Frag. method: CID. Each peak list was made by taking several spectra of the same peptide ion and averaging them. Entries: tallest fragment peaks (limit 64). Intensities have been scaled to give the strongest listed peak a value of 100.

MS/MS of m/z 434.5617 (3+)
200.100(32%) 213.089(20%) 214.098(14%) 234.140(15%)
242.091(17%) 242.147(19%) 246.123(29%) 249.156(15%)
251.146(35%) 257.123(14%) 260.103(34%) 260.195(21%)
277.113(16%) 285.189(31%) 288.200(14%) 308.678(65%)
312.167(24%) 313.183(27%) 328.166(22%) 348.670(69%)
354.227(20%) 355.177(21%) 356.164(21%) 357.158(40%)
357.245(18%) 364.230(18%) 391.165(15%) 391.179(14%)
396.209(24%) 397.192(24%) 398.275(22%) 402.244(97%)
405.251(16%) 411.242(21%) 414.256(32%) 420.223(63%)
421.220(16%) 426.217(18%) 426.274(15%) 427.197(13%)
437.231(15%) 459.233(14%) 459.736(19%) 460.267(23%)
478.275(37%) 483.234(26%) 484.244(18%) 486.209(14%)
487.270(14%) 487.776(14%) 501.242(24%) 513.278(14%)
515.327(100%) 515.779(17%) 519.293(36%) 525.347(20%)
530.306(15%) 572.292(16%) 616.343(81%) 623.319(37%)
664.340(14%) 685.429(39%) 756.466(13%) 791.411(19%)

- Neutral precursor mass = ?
  1300.663 Da, calculated as (m/z − 1.00728) × 3.

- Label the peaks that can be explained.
  260.195  y(2)
420.223  y(3)
519.293  y(4)
616.343  y(5)
308.678  y(5)^2+
260.103  b(2)
501.242  b(5)
572.292  b(6)
421.220  y(8)-17^2+
513.278  y(10)-17^2+
242.091  b(2)-18
355.177  b(3)-18
356.164  b(3)-17
426.217  b(4)-18
427.197  b(4)-17
483.234  b(5)-18
200.100  int(AGA)
242.147  int(IAG)
313.183  int(IAGA)
357.158  int(PVC[Carbamidomethyl])

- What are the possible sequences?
  QMIAGANPVC[Carbamidomethyl]IK
Conf.: 99%

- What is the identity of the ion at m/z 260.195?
  That's y(2) at m/z 260.195, in other words the last 2 residues (IK), charge 1+.